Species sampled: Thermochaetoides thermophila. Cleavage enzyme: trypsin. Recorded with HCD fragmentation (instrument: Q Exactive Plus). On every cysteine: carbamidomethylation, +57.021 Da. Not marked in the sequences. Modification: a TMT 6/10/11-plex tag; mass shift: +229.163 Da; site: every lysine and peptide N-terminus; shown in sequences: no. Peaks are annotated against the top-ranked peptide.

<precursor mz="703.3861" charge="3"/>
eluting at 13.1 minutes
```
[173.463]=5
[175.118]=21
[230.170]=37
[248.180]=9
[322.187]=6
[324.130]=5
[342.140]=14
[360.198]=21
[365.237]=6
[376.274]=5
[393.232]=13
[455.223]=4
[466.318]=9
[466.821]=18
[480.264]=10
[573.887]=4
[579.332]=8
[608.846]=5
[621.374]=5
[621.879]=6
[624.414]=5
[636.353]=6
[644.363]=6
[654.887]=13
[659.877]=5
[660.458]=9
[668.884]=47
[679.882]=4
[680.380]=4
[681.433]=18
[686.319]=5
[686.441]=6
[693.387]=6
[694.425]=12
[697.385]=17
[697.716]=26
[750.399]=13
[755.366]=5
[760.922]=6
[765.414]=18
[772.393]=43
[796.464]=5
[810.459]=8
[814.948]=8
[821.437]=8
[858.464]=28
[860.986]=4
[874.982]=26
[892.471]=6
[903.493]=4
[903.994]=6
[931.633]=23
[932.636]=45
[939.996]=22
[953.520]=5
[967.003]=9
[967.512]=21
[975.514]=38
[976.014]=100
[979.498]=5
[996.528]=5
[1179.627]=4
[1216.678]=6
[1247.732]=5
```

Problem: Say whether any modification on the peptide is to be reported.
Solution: None.

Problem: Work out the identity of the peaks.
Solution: 175.118 is y1; 230.170 is tag ion; 360.198 is y3; 365.237 is a1; 393.232 is b1; 480.264 is b2; 579.332 is b3; 608.846 is y9(2+); 636.353 is b4; 644.363 is y10(2+); 659.877 is b9-18(2+); 668.884 is b9(2+); 679.882 is y11(2+); 680.380 is y11(2+) 13C; 697.385 is precursor-18(3+); 697.716 is precursor-17(3+); 750.399 is b5; 755.366 is y7-17; 760.922 is b11(2+); 765.414 is y13(2+); 772.393 is y7; 810.459 is b12(2+); 814.948 is y14(2+); 821.437 is b6; 858.464 is y15(2+); 874.982 is b13(2+); 892.471 is b7; 903.493 is b14(2+); 903.994 is b14(2+) 13C; 967.512 is b15(2+); 979.498 is b8; 1216.678 is y9

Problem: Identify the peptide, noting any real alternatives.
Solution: YSVGNAASKPSVEGQR
Posterior probability: 99%

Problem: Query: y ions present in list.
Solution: y1, y3, y7, y9, y10, y11, y13, y14 and y15.